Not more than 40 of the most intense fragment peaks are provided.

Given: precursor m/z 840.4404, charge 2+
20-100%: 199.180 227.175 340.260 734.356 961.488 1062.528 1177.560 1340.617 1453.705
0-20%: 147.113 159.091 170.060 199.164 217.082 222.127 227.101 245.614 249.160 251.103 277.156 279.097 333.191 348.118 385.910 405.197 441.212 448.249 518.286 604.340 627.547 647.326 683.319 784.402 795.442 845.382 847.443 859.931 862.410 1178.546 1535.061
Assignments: y1 (147.11), y3 (405.20), y4 (518.29), y5 (647.33), y6 (734.36), y7 (862.41), y8 (961.49), y9 (1062.53), y10 (1177.56), y11 (1340.62), y12 (1453.71), b2 (227.18), b3 (340.26), y7-NH3 (845.38), a2 (199.18), int(DT) (217.08), int(LY-CO) (249.16), int(YD-CO) (251.10), int(LY) (277.16), int(YD) (279.10)
Leading candidate: LLLYDTVQSELEEK
Probability correct: 99%
Formula: C75H122N16O27 | Precursor mass error: -0.2 ppm | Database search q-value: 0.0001 | Neutral mass: 1678.866 Da | Stretches of unproven order: none

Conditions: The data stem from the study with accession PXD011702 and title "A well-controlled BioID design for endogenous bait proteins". Organism(s): Homo sapiens. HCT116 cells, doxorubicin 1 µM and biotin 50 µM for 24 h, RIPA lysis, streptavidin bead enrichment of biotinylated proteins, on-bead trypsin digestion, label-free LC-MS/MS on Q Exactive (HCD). Recorded for this sample: strain: HCT116; material: cells; treatment: doxorubicin and biotin; dose: doxorubicin 1 µM; biotin 50 µM; time: 24 h; medium: McCoy's 5A with dialyzed FBS; extract: streptavidin enrichment of biotinylated proteins. The peptides come from proteins digested with trypsin. Data were collected on Q Exactive. Fragment peaks have been charge-reduced to 1+ wherever their charge could be determined.